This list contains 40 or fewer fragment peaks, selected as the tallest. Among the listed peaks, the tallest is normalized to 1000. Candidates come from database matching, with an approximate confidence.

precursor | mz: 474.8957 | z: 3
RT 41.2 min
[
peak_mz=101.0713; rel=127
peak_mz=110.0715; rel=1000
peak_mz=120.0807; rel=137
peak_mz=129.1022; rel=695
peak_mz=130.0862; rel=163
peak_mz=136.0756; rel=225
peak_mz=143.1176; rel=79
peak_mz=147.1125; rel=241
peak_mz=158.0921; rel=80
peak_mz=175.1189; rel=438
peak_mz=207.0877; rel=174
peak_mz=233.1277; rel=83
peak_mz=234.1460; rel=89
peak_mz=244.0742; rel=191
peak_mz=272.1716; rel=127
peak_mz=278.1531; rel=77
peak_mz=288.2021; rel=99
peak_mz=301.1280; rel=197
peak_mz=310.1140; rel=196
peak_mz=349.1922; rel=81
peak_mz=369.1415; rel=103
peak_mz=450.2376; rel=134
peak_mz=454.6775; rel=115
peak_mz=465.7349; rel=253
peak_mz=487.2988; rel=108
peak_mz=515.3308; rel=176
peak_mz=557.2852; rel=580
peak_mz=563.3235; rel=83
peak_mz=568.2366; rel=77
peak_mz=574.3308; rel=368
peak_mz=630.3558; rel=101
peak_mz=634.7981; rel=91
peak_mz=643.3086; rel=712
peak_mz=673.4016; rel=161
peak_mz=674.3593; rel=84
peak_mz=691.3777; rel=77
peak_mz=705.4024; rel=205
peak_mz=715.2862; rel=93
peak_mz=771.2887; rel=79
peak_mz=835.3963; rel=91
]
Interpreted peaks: imm. H = 110.0715, y10++ = 643.3086, y9++ = 557.2852, y1 = 175.1189, b2 = 310.1140, y4 = 515.3308, b7++ = 454.6775, y5 = 630.3558, y2 = 288.2021, y10-NH3++ = 634.7981, y1-NH3 = 158.0921, b9++ = 568.2366
Sequences that fit: {"HD(cam)PRDDDLNLR": 0.85, "other": 0.15}
Molecular formula: C57H91N21O22 | Theoretical neutral mass: 1421.6648 Da | Matched intensity: 45% | Backbone bonds with an ion: 6 of 10 | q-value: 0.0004 | Source protein: Collagen alpha-2(VI) chain (Col6a2, Q02788) | Location: 750-760 | Organism: Mus musculus

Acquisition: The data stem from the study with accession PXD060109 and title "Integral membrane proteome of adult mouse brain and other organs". The material is from Mus musculus. Conditions of this sample: genotype: wild type; material: bladder; extract: integral membrane fraction (carbonate-extracted); time: adult. The digesting enzyme was trypsin.